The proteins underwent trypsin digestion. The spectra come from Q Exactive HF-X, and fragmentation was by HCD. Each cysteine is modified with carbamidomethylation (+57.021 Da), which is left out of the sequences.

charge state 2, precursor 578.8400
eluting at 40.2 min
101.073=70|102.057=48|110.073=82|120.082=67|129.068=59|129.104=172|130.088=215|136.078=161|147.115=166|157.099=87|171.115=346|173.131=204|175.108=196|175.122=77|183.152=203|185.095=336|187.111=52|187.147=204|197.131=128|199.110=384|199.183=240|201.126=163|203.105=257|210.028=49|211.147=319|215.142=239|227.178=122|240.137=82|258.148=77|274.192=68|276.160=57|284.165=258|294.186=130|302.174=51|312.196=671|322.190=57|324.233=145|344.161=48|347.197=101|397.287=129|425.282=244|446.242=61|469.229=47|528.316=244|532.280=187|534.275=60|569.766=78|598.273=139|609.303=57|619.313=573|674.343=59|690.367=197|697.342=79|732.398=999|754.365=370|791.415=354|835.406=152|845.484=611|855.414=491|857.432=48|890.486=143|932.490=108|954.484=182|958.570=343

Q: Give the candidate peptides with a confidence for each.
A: TPLIISGQAEK
Est. probability: 99%

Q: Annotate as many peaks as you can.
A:
732.398	y7
312.196	b3
845.484	y8
619.313	y6
199.110	b2
171.115	a2
958.570	y9
211.147	internal PL
528.316	y10^2
425.282	b4
199.183	internal LI-CO
130.088	y1-NH3
173.131	internal IS-CO
183.152	internal PL-CO
532.280	y5
129.104	y1-H2O
147.115	y1
201.126	internal IS
324.233	internal PLI
294.186	b3-H2O
397.287	a4
227.178	internal LI
347.197	y3
258.148	y2-H2O
101.073	immonium Q
276.160	y2
102.057	immonium E
344.161	internal SGQA

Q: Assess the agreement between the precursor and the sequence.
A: The computed m/z is 578.8322; the error is therefore +13.4 ppm.

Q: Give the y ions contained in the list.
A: y1, y2, y3, y5, y6, y7, y8, y9 and y10.

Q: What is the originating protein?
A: Protein translocase subunit SecA (secA, A0A2R7ZY25, Carnobacterium divergens), residues 219 to 229; it is shared, with other genes numbering 1.

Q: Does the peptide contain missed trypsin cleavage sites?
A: No, none.